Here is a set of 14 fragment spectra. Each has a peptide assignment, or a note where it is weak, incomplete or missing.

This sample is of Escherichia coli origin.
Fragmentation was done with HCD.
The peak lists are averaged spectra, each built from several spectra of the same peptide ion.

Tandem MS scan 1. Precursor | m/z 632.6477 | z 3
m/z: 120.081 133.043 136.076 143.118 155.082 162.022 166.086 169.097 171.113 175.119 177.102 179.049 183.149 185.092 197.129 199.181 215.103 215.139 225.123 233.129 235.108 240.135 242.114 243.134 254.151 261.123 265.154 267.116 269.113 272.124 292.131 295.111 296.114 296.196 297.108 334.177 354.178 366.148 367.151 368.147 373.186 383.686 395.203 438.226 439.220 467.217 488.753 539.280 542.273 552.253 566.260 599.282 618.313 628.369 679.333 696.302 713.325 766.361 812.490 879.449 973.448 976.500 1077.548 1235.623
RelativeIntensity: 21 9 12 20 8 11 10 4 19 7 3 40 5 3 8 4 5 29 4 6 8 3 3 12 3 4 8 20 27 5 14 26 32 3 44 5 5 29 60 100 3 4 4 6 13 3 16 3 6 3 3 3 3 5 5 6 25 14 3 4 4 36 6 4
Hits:
#1 ELVDGFGTTPISHFGYR (secure)
Molecular formula: C87H126N22O26
Cleavages seen: 10 of 16
Residues the ladder does not order: E1-L2, V3-F6, G7-T8, G15-Y16
Marked peaks: 175.12 [y1] | 395.20 [y3] | 542.27 [y4] | 679.33 [y5] | 766.36 [y6] | 383.69 [y6++] | 879.45 [y7] | 976.50 [y8] | 488.75 [y8++] | 1077.55 [y9] | 539.28 [y9++] | 1235.62 [y11] | 618.31 [y11++] | 243.13 [b2] | 225.12 [b2-H2O] | 439.22 [b4-H2O] | 215.14 [a2] | 272.12 [int(VDG)] | 120.08 [F immonium] | 136.08 [Y immonium]

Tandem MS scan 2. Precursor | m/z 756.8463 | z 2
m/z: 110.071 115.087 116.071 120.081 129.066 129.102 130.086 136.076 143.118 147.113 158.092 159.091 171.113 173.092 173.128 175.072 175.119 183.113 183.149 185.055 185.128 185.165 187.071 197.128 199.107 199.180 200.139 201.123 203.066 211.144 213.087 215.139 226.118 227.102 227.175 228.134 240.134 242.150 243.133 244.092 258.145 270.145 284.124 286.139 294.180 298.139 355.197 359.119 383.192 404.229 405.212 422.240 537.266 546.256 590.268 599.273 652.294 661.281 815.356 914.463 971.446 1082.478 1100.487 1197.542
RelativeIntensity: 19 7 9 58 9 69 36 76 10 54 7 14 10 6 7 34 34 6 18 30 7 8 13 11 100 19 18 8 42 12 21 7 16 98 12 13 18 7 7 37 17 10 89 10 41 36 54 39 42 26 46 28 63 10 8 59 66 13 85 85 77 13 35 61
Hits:
#1 DSLPEGVYN[Deamidated]DQFK (secure)
Molecular formula: C67H97N15O25
Cleavages seen: 10 of 12
Residues the ladder does not order: D1-S2, G6-V7
Marked peaks: 147.11 [y1] | 294.18 [y2] | 422.24 [y3] | 537.27 [y4] | 652.29 [y5] | 815.36 [y6] | 971.45 [y8] | 1100.49 [y9] | 1197.54 [y10] | 203.07 [b2] | 129.10 [y1-H2O] | 130.09 [y1-NH3] | 404.23 [y3-H2O] | 405.21 [y3-NH3] | 1082.48 [y9-H2O] | 590.27 [y10-H2O++] | 185.06 [b2-H2O] | 298.14 [b3-H2O] | 175.07 [a2] | 173.13 [int(SL-CO)] | 183.11 [int(SL-H2O)] | 183.15 [int(LP-CO)] | 187.07 [int(EG)] | 199.11 [int(PE-CO)] | 201.12 [int(SL)] | 211.14 [int(LP)] | 227.10 [int(PE)] | 244.09 [int(DQ)] | 284.12 [int(PEG)] | 286.14 [int(EGV)] | 359.12 [int(N[Deamidated]DQ)] | 383.19 [int(PEGV)] | 546.26 [int(PEGVY)] | 661.28 [int(PEGVYN[Deamidated])] | 120.08 [F immonium] | 136.08 [Y immonium]

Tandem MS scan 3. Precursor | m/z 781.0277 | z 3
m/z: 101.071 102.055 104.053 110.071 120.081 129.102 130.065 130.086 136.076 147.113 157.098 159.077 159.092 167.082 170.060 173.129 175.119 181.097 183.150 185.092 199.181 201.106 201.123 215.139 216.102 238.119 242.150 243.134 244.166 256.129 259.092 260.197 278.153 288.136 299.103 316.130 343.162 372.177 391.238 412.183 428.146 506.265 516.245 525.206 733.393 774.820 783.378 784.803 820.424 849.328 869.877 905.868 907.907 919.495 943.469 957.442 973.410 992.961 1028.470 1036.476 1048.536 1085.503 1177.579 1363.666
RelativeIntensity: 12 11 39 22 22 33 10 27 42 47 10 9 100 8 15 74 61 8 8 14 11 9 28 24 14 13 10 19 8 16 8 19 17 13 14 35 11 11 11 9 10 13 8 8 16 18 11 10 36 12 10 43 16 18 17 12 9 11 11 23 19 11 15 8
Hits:
#1 DSMDNSKTVWEEVSGGLDIMK (secure)
Molecular formula: C98H157N25O37S2
Cleavages seen: 10 of 20
Residues the ladder does not order: D1-V9, G15-L17
Marked peaks: 147.11 [y1] | 278.15 [y2] | 391.24 [y3] | 506.27 [y4] | 733.39 [y7] | 820.42 [y8] | 919.50 [y9] | 1048.54 [y10] | 1177.58 [y11] | 1363.67 [y12] | 129.10 [y1-H2O] | 130.09 [y1-NH3] | 343.16 [int(GGLD)] | 516.25 [int(TVWE)] | 102.06 [E immonium] | 104.05 [M immonium] | 159.09 [W immonium]

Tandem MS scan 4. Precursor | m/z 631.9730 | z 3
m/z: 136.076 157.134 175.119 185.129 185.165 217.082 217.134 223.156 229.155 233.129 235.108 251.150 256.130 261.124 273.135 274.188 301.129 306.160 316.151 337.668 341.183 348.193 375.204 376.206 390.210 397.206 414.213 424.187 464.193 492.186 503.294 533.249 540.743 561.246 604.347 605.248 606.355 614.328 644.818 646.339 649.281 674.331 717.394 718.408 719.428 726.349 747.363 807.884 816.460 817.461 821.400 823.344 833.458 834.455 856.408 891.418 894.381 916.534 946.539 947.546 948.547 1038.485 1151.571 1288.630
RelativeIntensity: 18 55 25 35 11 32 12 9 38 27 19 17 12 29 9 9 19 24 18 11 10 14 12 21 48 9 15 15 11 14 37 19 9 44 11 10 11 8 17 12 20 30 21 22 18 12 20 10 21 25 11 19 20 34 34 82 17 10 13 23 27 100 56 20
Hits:
#1 EAIGTVSVSGVASSPMDMR (probable)
Molecular formula: C77H132N22O29S2
Cleavages seen: 5 of 18
Residues the ladder does not order: E1-V11, P15-D17
Marked peaks: 175.12 [y1] | 306.16 [y2] | 649.28 [y5] | 823.34 [y7] | 894.38 [y8]

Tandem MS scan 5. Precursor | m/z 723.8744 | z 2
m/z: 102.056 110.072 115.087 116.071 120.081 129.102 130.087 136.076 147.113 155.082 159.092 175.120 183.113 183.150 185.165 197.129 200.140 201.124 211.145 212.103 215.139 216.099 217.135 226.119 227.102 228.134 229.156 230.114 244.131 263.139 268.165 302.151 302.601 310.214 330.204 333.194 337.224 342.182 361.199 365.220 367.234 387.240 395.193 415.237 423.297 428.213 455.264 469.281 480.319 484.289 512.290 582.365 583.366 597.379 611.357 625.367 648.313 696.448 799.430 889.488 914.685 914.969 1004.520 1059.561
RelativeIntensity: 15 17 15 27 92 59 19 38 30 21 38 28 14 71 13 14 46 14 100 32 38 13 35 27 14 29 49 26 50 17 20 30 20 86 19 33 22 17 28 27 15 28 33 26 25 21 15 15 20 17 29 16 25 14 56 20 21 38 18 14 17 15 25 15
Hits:
#1 E[Glu->pyro-Glu]AFIDKIWEWK (secure)
Molecular formula: C72H99N15O17
Cleavages seen: 5 of 10
Residues the ladder does not order: E1-I4, K6-I7, W8-E9
Marked peaks: 147.11 [y1] | 333.19 [y2] | 648.31 [y4] | 889.49 [y6] | 1004.52 [y7] | 799.43 [b7] | 129.10 [y1-H2O] | 130.09 [y1-NH3] | 155.08 [a2] | 302.15 [a3] | 102.06 [E immonium] | 120.08 [F immonium] | 159.09 [W immonium]

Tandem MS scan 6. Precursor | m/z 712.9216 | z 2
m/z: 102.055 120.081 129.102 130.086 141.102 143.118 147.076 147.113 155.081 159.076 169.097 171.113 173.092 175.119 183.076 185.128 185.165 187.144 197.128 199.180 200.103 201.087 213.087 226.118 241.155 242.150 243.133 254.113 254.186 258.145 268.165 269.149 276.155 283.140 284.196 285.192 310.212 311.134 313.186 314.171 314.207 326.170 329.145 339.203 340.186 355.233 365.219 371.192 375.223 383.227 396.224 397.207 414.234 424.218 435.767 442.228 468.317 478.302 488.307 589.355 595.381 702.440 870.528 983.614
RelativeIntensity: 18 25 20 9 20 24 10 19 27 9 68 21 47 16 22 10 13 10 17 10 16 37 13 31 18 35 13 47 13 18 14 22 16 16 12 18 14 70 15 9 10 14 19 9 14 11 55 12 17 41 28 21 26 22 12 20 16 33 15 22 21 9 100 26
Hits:
#1 EAAGLLPAITLVEK (secure)
Molecular formula: C65H113N15O20
Cleavages seen: 10 of 13
Residues the ladder does not order: E1-A2, A3-G4, P7-A8
Marked peaks: 147.11 [y1] | 276.16 [y2] | 375.22 [y3] | 488.31 [y4] | 589.36 [y5] | 702.44 [y6] | 870.53 [y8] | 435.77 [y8++] | 983.61 [y9] | 201.09 [b2] | 329.15 [b4] | 442.23 [b5] | 129.10 [y1-H2O] | 130.09 [y1-NH3] | 258.15 [y2-H2O] | 183.08 [b2-H2O] | 254.11 [b3-H2O] | 311.13 [b4-H2O] | 424.22 [b5-H2O] | 102.06 [a1] | 173.09 [a2] | 414.23 [a5] | 200.10 [int(AAG)] | 242.15 [int(AGL)] | 284.20 [int(GLL)] | 313.19 [int(AAGL)] | 314.21 [int(TLV)] | 355.23 [int(AGLL)] | 383.23 [int(PAIT)] | 595.38 [int(PAITLV)]

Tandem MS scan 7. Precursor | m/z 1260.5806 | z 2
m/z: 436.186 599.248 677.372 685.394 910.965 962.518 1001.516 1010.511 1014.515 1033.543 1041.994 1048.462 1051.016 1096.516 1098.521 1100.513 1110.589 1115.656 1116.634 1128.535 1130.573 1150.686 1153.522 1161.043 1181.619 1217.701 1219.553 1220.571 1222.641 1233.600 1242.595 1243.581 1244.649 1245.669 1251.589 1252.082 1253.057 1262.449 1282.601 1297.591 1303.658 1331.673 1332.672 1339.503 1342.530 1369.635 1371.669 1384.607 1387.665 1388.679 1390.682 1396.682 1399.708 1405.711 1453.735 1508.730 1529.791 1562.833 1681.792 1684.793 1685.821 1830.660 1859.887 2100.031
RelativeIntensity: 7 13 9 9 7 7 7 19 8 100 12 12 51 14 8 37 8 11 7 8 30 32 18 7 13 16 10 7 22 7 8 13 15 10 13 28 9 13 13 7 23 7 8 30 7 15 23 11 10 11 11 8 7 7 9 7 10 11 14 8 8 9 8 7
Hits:
#1 EAGYPNGFSTTLWSSHNHSTAQK (uncertain)
Marked peaks: 1096.52 [y10] | 1282.60 [y11] | 1684.79 [y15] | 2100.03 [y19] | 1041.99 [y19-NH3++] | 1220.57 [b12-H2O] | 1251.59 [precursor-H2O++] | 1252.08 [precursor-NH3++] | 1685.82 [y15 iso1]

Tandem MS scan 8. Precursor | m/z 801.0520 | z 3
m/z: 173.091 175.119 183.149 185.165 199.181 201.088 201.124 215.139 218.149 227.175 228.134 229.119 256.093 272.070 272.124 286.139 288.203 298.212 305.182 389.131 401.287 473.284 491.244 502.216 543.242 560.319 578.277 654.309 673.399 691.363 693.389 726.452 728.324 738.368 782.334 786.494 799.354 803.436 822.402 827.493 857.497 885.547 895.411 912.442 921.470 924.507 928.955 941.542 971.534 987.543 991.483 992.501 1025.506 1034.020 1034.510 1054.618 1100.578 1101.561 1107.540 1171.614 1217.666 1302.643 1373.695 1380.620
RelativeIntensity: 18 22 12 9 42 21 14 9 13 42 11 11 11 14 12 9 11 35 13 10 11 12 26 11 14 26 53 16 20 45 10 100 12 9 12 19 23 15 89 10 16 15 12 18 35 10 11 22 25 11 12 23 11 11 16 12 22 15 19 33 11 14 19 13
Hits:
#1 EC[Carbamidomethyl]MSAEEFSLYLNTPGLQLAK (probable)
Molecular formula: C105H165N25O35S2
Cleavages seen: 6 of 20
Residues the ladder does not order: E1-L10, P15-L19, A20-K21
Marked peaks: 218.15 [y2] | 726.45 [y7] | 827.49 [y8] | 941.54 [y9] | 1054.62 [y10] | 1217.67 [y11] | 201.12 [y2-NH3] | 924.51 [y9-NH3] | 272.07 [b2-H2O]

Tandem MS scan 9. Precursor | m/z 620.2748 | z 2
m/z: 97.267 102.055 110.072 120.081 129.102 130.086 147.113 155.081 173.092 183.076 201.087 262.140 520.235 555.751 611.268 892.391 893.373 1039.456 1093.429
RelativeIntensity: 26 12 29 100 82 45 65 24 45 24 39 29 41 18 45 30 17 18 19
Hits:
#1 EAFGC[Carbamidomethyl]REQDK (secure)
Molecular formula: C50H78N16O19S
Cleavages seen: 5 of 9
Residues the ladder does not order: G4-Q8
Marked peaks: 147.11 [y1] | 262.14 [y2] | 892.39 [y7] | 1039.46 [y8] | 520.24 [y8++] | 555.75 [y9++] | 201.09 [b2] | 1093.43 [b9] | 129.10 [y1-H2O] | 130.09 [y1-NH3] | 183.08 [b2-H2O] | 102.06 [a1] | 173.09 [a2] | 611.27 [precursor-H2O++] | 120.08 [F immonium]

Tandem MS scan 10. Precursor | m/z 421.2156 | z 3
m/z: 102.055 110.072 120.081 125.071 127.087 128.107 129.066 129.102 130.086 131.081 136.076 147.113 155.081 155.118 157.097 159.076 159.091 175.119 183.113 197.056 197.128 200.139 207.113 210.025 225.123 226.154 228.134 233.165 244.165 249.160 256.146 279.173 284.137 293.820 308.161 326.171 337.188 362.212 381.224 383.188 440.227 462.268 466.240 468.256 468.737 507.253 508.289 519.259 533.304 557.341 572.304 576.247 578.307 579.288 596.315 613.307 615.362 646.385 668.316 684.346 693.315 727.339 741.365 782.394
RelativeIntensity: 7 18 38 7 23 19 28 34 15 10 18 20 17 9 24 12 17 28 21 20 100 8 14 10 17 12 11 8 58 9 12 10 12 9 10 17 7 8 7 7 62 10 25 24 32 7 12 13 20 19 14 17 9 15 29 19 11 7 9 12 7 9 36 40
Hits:
#1 E[Glu->pyro-Glu]ITGPWQSHPK (secure)
Molecular formula: C58H84N16O16
Cleavages seen: 9 of 10
Residues the ladder does not order: E1-I2
Marked peaks: 147.11 [y1] | 244.17 [y2] | 381.22 [y3] | 468.26 [y4] | 596.32 [y5] | 782.39 [y6] | 440.23 [y7++] | 468.74 [y8++] | 519.26 [y9++] | 225.12 [b2] | 326.17 [b3] | 383.19 [b4] | 129.10 [y1-H2O] | 130.09 [y1-NH3] | 226.15 [y2-H2O] | 578.31 [y5-H2O] | 579.29 [y5-NH3] | 207.11 [b2-H2O] | 308.16 [b3-H2O] | 197.13 [a2] | 127.09 [int(GP-CO)] | 131.08 [int(TG-CO)] | 155.08 [int(GP)] | 159.08 [int(TG)] | 256.15 [int(PW-CO)] | 284.14 [int(PW)] | 110.07 [H immonium] | 159.09 [W immonium]

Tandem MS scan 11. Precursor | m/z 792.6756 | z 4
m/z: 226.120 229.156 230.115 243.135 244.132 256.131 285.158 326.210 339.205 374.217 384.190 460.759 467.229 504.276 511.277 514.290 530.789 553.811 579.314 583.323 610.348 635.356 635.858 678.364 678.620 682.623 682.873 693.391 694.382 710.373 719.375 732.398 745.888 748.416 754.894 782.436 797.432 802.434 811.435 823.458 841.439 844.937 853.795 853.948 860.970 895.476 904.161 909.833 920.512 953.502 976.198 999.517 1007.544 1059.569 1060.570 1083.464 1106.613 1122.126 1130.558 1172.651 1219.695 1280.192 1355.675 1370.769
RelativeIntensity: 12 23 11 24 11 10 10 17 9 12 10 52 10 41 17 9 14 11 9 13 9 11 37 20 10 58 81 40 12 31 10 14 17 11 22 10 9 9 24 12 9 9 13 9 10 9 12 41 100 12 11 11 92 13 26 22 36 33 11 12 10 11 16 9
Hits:
#1 ELPTPASQTPEALRDALSALVSPLQAHAQR (probable)
Molecular formula: C137H227N41O45
Cleavages seen: 13 of 29
Residues the ladder does not order: E1-L2, P3-T4, P5-A6, S7-Q8, P10-A19, Q25-A26, A28-R30
Marked peaks: 374.22 [y3] | 511.28 [y4] | 710.37 [y6] | 823.46 [y7] | 920.51 [y8] | 460.76 [y8++] | 1007.54 [y9] | 504.28 [y9++] | 1106.61 [y10] | 553.81 [y10++] | 1219.70 [y11] | 610.35 [y11++] | 1122.13 [y21++] | 748.42 [y21+++] | 1172.65 [y22++] | 1280.19 [y24++] | 853.80 [y24+++] | 909.83 [y26+++] | 243.14 [b2] | 230.12 [int(QT)] | 256.13 [int(PAS)] | 339.21 [int(PLQ)] | 384.19 [int(PASQ)]

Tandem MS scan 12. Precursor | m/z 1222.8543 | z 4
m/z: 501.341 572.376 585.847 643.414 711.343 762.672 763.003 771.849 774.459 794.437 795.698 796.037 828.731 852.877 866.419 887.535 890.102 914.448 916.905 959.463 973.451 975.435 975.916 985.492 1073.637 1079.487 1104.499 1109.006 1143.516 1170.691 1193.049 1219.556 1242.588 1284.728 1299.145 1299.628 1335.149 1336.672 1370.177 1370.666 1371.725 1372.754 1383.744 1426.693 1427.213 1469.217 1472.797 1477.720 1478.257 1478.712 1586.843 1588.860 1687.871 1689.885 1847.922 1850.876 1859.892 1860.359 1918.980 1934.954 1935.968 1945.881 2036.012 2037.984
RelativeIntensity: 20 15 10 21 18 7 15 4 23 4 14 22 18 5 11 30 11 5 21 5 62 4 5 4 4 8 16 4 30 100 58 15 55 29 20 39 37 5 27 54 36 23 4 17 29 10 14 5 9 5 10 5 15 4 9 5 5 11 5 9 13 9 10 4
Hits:
#1 DRQPVDYVMN[Deamidated]GHQYQLPDGAVVIAAITSC[Carbamidomethyl]TN[Deamidated]TSNPSVLMAAGLLAK (favoured)
#2 DRQPVDYVMN[Deamidated]GHQYQLPDGAVVIAAITSC[Carbamidomethyl]TNTSN[Deamidated]PSVLMAAGLLAK (outside chance)
The peaks do not settle the modification site.
Marked peaks for the leading candidate: 501.34 [y5] | 572.38 [y6] | 643.41 [y7] | 774.46 [y8] | 887.54 [y9] | 1073.64 [y11] | 1170.69 [y12] | 585.85 [y12++] | 1284.73 [y13] | 1472.80 [y15] | 794.44 [y16++] | 1935.97 [y19] | 711.34 [b6] | 973.45 [b8] | 1104.50 [b9] | 1219.56 [b10] | 852.88 [b14++] | 916.91 [b15++] | 1945.88 [b16] | 1079.49 [b18++] | 1143.52 [b20++] | 762.67 [b20+++] | 1193.05 [b21++] | 795.70 [b21+++] | 1242.59 [b22++] | 828.73 [b22+++] | 1299.15 [b23++] | 866.42 [b23+++] | 890.10 [b24+++] | 1370.18 [b25++] | 1426.69 [b26++] | 1859.89 [b34++] | 959.46 [y19-H2O++] | 1850.88 [b34-H2O++] | 763.00 [b20+++ iso1] | 796.04 [b21+++ iso1] | 1299.63 [b23++ iso1] | 1370.67 [b25++ iso1] | 1427.21 [b26++ iso1]

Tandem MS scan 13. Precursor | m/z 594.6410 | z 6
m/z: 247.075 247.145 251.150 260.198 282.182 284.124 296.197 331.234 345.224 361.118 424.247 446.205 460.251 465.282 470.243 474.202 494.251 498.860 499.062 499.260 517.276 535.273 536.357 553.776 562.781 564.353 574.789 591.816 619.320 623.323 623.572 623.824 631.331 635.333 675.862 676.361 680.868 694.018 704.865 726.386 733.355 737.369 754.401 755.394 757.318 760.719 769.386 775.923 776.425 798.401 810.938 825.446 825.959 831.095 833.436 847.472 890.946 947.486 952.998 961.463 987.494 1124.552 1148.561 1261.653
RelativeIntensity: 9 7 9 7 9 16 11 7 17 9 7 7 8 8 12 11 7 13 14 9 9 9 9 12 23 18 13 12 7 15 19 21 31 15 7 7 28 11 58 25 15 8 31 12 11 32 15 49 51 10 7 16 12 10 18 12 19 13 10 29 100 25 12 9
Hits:
#1 EKLEN[Deamidated]SLGGIKDM[Oxidation]GGLPDALFVIDADHEHIAIK (probable)
Molecular formula: C157H252N40O52S
Cleavages seen: 11 of 32
Residues the ladder does not order: E1-K11, D12-L16, P17-A19, A25-D26, H27-I30, I32-K33
Marked peaks: 260.20 [y2] | 331.23 [y3] | 847.47 [y7] | 424.25 [y7++] | 517.28 [y9++] | 1148.56 [y10] | 574.79 [y10++] | 1261.65 [y11] | 631.33 [y11++] | 680.87 [y12++] | 754.40 [y13++] | 810.94 [y14++] | 635.33 [y17+++] | 798.40 [y22+++] | 564.35 [y5-NH3] | 284.12 [int(PDA)]

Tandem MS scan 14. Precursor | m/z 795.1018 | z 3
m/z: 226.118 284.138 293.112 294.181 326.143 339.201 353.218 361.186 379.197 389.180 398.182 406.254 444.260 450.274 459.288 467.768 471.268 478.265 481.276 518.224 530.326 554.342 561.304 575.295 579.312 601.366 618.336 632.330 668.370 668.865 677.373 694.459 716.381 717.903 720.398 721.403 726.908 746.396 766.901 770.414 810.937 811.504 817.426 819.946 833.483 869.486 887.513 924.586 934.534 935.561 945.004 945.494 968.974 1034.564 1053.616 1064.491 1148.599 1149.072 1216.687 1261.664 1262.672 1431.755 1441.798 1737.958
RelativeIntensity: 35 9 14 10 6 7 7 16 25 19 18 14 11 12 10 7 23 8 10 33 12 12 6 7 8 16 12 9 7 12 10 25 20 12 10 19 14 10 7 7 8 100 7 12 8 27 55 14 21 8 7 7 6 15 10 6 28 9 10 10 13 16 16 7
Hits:
#1 EN[Deamidated]ITVVWVPGAYELPLAAGALAK (probable)
Molecular formula: C112H175N25O32
Cleavages seen: 8 of 22
Residues the ladder does not order: E1-V8, P9-A11, P15-L16, G19-K23
Marked peaks: 459.29 [y5] | 530.33 [y6] | 601.37 [y7] | 811.50 [y9] | 406.25 [y9++] | 924.59 [y10] | 1053.62 [y11] | 1216.69 [y12] | 1441.80 [y15] | 721.40 [y15++] | 353.22 [int(PLAA)] | 389.18 [int(PGAY)] | 481.28 [int(PLAAGA)] | 518.22 [int(PGAYE)]
Further peaks fit a co-eluting peptide: QPIGVTAAITPWNFPAAMITRK [z=3] - 226.12 [b2] | 339.20 [b3] | 887.51 [y8] | 1034.56 [y9] | 1431.76 [y12]